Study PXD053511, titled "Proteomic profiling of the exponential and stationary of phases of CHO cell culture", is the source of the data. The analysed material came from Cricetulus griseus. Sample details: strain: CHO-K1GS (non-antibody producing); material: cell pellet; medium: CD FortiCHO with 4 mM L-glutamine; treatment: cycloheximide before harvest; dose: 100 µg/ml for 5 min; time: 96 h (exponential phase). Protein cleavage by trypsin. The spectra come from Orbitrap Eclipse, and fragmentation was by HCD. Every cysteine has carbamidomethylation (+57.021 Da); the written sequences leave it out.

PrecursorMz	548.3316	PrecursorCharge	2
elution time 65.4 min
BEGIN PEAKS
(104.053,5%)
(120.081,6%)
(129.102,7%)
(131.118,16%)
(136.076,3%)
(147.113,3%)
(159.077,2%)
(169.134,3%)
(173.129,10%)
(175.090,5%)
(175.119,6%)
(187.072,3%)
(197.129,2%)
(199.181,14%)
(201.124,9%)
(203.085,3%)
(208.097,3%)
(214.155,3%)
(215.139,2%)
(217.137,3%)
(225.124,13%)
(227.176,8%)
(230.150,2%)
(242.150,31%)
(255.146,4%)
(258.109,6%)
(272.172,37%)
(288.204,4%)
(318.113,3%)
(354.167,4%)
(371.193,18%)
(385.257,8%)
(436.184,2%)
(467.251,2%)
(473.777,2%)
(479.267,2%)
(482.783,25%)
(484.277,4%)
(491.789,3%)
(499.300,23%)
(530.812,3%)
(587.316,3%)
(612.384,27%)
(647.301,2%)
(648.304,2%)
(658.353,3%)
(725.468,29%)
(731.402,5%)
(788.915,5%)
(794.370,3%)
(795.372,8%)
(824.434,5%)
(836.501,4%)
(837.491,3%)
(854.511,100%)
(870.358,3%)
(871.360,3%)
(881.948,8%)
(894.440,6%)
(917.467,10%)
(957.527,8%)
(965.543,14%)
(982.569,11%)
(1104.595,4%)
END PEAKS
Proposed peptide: IQELLNLPR
Confidence: confident
PTMs: none | Chemical formula: C49H86N14O14 | Monoisotopic mass: 1094.6448 Da | Precursor mass error: +3.5 ppm | Intensity explained: 69% | Measured neutral mass: 1094.649 Da | Order not shown by the fragments: none
Explained peaks: y1 175.12 | y2 272.17 | y3 385.26 | y4 499.30 | y5 612.38 | y6 725.47 | y7 854.51 | y8 982.57 | y8(2+) 491.79 | b2 242.15 | b3 371.19 | b4 484.28 | y2-NH3 255.15 | y7-H2O 836.50 | y7-NH3 837.49 | y8-NH3 965.54 | y8-H2O(2+) 482.78 | b2-NH3 225.12 | b3-NH3 354.17 | b4-NH3 467.25 | a2 214.16 | int LL-CO 199.18 | int LL 227.18 | int QE 258.11